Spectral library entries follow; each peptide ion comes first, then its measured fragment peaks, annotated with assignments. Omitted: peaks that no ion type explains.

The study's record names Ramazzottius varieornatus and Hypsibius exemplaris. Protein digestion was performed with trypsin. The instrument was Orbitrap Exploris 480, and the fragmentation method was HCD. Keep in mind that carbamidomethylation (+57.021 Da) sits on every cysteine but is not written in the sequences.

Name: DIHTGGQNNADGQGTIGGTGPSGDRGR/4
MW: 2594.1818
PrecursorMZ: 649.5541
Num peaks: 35
201.123 104 a2
232.141 50 y2
243.109 55 int QN
348.167 57 b3-H2O
366.178 100 b3
388.243 149 y3
460.696 137 b9-NH3(2+)
467.225 64 b4
469.211 149 b9(2+)
480.238 99 y10(2+)
504.731 62 b10(2+)
508.749 836 y11(2+)
524.244 62 b5
565.290 317 y12(2+)
581.266 55 b6
615.813 230 y13(2+)
635.318 137 y14-H2O(2+)
644.324 999 y14(2+)
699.842 93 y15-NH3(2+)
708.349 156 y15(2+)
709.330 227 b7
727.863 79 y16-H2O(2+)
728.353 170 y16-NH3(2+)
736.864 586 y16(2+)
785.372 129 y17-H2O(2+)
785.869 177 y17-NH3(2+)
794.379 677 y17(2+)
806.352 61 b8-NH3
820.889 84 y18-H2O(2+)
823.372 205 b8
829.901 250 y18(2+)
937.414 116 b9
999.461 69 y11-NH3
1008.443 78 b10
1123.478 93 b11
Chance of being right: 0.99